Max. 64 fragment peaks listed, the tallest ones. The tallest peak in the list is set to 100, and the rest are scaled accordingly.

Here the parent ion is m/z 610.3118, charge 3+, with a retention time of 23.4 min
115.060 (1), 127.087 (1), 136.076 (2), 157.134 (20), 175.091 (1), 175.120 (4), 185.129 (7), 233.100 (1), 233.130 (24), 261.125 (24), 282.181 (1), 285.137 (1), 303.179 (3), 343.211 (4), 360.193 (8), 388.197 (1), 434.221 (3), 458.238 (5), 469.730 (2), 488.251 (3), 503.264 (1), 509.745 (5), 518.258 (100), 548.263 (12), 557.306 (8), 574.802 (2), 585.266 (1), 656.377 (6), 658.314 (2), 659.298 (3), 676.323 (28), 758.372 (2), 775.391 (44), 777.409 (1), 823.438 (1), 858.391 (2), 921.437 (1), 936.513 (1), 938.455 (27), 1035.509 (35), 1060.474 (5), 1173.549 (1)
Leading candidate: AMLGKEEGDEIVVDAPR (confidence 90%)
PTMs: none | Monoisotopic mass: 1827.9037 Da | Backbone bonds with an ion: 6 of 16 | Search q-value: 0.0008 | Organism: Nitratidesulfovibrio vulgaris
Interpreted peaks:
| m/z | ion |
|---|---|
| 175.091 | a2 |
| 175.120 | y1 |
| 343.211 | y3 |
| 458.238 | y4 |
| 557.306 | y5 |
| 656.377 | y6 |
| 1060.474 | b10 |
| 1173.549 | b11 |
Looks chimeric with: ALPYVQNMQR [z=2] - b2 185.129, b3 282.181, y2 303.179, y3 434.221, y4 548.263, y5 676.323, y6 775.391, y7 938.455, y8 1035.509

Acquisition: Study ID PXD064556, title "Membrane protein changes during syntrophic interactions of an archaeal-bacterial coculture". Species listed for the study: Nitratidesulfovibrio vulgaris str. Hildenborough and Methanococcus maripaludis S2. The sample: material: whole cells; medium: CCMA medium, anaerobic, 37 °C; time: stationary phase. Proteins were proteolysed with trypsin. MS/MS on Orbitrap Exploris 480, fragmentation by HCD.